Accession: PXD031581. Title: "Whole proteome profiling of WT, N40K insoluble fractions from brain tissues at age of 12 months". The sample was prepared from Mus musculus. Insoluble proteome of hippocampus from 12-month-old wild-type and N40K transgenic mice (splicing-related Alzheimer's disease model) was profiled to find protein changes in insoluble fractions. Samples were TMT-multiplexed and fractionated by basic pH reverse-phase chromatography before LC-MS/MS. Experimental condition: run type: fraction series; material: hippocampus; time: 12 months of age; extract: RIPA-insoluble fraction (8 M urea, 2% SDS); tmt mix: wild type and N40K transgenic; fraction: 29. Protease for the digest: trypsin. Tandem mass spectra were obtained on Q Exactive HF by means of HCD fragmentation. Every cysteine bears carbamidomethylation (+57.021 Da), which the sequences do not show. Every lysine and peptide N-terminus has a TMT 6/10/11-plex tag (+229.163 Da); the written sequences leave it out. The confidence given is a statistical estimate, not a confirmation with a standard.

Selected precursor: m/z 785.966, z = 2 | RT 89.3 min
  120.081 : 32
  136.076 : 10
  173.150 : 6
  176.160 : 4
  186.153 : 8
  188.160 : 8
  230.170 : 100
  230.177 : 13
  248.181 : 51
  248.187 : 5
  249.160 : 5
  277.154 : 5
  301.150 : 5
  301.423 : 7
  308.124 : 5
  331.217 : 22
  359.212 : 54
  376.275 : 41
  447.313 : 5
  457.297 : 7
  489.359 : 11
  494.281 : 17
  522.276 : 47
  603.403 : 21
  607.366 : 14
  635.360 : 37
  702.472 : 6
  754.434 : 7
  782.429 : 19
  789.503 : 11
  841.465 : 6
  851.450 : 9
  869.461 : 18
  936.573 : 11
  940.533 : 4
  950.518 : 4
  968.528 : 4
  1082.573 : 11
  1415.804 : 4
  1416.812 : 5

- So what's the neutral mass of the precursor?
  First m/z − 1.00728, then × 2: 1569.917 Da.

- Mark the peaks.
  y1+ +K 376.275; y2+ +I 489.359; y3+ +N 603.403; y4+ +V 702.472; y5+ +S 789.503; y6+ +F 936.573; b1+ +E 359.212; b2+ +Y 522.276; b3+ +L 635.360; b4+ +F 782.429; b5+ +S 869.461; b6+ +V 968.528; b7+ +N 1082.573; b5-H2O+ 851.450; b6-H2O+ 950.518; a1+ 331.217; a2+ 494.281; a3+ 607.366; a4+ 754.434; a5+ 841.465; a6+ 940.533; int. YL-CO 249.160; int. YL 277.154; int. SVN 301.150; imm(F) 120.081; imm(Y) 136.076; tag ion 230.170

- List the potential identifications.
  EYLFSVNIK
Conf.: 99%
Other contenders: none

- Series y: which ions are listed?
  y1, y2, y3, y4, y5 and y6.

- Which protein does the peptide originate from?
  Cap-specific mRNA (nucleoside-2'-O-)-methyltransferase 1 (Cmtr1, Q9DBC3), residues 457 to 465.

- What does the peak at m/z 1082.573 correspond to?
  The peak at m/z 1082.573 is the ion b7+, which here means the first 7 residues (EYLFSVN), charge 1+.